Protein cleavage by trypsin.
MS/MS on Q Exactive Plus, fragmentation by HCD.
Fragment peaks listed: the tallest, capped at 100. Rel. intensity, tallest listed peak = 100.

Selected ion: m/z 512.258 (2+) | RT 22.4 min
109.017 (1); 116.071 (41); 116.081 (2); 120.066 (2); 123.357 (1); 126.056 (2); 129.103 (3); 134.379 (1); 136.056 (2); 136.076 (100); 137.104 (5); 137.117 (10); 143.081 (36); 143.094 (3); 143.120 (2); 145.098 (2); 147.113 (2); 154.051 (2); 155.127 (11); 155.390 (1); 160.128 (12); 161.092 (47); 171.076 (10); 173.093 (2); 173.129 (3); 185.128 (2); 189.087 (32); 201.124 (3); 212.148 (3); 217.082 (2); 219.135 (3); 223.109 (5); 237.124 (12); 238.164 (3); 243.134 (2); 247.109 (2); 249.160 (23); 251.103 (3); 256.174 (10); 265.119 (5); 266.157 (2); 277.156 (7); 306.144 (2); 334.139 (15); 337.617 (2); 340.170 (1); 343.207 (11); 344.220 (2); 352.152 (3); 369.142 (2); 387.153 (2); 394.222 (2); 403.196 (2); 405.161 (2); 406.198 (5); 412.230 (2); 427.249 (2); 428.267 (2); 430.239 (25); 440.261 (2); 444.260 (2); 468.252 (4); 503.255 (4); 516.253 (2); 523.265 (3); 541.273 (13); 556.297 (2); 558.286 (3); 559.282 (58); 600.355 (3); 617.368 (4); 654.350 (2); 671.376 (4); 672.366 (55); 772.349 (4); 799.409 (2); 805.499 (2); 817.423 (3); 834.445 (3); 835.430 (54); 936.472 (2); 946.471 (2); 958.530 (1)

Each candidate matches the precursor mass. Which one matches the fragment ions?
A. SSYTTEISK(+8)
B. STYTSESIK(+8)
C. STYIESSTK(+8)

(C)

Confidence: 99%
Fragment annotation: 136.076 [imm Y], 137.117 [y1-H2O], 155.127 [y1], 161.092 [a2], 171.076 [b2-H2O], 189.087 [b2], 217.082 [int. ES], 237.124 [int. TY-CO], 238.164 [y2-H2O], 243.134 [int. IE], 247.109 [int. TY-H2O], 249.160 [int. YI-CO], 256.174 [y2], 265.119 [int. TY], 277.156 [int. YI], 334.139 [b3-H2O], 343.207 [y3], 352.152 [b3], 405.161 [int. ESST], 406.198 [int. YIE], 412.230 [y4-H2O], 430.239 [y4], 503.255 [precursor-H2O++], 541.273 [y5-H2O], 559.282 [y5], 654.350 [y6-H2O], 672.366 [y6], 817.423 [y7-H2O], 835.430 [y7], 936.472 [y8]